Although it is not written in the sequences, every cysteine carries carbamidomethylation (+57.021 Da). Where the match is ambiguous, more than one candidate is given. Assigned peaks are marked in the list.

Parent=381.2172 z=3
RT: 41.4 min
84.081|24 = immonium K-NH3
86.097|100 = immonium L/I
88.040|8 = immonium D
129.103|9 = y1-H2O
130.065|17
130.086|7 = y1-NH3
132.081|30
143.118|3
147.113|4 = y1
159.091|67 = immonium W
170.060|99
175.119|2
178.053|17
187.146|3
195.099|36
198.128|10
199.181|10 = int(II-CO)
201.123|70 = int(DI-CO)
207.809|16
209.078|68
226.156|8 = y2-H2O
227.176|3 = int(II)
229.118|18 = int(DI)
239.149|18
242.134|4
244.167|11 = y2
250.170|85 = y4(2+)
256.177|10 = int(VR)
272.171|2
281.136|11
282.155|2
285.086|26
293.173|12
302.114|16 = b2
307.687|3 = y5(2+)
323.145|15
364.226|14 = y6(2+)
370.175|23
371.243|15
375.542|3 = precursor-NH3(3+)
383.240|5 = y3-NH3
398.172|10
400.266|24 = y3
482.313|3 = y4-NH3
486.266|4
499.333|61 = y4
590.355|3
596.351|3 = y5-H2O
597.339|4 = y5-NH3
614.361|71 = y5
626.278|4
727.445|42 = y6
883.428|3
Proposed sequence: WDIIDVRPK - almost certain, 99%
PTMs: none
Monoisotopic mass: 1140.6291 Da
Backbone bonds with an ion: 7 of 8
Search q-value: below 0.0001
Stretches of unproven order: W1-D2

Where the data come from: Species: Amycolatopsis mediterranei S699. Conditions of this sample: material: cells. Digestion was done with trypsin. Measurements were performed with Q Exactive as the instrument.